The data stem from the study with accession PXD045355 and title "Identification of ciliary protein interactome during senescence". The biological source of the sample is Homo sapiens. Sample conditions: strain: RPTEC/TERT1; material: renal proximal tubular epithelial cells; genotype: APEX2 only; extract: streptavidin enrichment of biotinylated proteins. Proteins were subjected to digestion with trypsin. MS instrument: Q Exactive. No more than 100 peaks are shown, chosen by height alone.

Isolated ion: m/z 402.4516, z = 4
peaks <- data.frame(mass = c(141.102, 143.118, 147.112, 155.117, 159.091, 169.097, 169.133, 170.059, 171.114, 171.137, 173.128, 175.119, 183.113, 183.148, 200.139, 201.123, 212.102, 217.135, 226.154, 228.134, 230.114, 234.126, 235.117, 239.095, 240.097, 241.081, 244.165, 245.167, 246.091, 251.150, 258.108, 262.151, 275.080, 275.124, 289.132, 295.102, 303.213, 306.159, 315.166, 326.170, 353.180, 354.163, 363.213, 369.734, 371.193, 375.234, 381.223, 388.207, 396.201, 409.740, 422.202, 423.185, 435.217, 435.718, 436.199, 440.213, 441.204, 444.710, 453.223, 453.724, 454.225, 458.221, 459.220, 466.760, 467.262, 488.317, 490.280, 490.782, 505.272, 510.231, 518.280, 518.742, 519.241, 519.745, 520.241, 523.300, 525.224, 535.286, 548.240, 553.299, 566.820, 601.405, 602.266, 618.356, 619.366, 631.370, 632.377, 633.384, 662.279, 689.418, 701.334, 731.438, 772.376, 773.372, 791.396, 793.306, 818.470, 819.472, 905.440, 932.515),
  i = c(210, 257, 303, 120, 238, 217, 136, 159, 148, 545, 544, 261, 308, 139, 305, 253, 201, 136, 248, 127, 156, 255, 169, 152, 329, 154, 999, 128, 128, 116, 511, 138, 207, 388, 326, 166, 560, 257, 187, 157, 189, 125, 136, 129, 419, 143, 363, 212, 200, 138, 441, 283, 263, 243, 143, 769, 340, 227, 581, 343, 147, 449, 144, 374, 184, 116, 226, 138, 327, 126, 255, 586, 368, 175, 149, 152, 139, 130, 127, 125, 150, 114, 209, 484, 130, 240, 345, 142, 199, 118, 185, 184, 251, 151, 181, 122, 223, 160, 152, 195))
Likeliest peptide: QEISIMNC(cam)LHHPK
Estimated confidence: 99%
Error: +1.1 ppm | Bond coverage: 11 of 12 | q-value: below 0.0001 | Protein's organism: Homo sapiens | Residues whose order the peaks leave open: Q1-E2
Explained peaks: 147.112: y1; 226.154: y2-H2O; 230.114: a2; 240.097: b2-H2O; 241.081: b2-NH3; 244.165: y2; 245.167: y2 13C; 258.108: b2; 353.180: b3-H2O; 354.163: b3-NH3; 363.213: y3-H2O; 371.193: b3; 381.223: y3; 388.207: internal-LHH; 396.201: y6²⁺; 440.213: b4-H2O; 444.710: y7-NH3²⁺; 453.223: y7²⁺; 453.724: y7²⁺ 13C; 454.225: y7²⁺ 13C2; 458.221: b4; 459.220: b4 13C; 510.231: y8-NH3²⁺; 518.280: y4; 518.742: y8²⁺; 519.241: y8²⁺ 13C; 519.745: y8²⁺ 13C2; 525.224: internal-NC(cam)LH; 548.240: internal-C(cam)LHH; 553.299: b5-H2O; 631.370: y5; 791.396: y6; 905.440: y7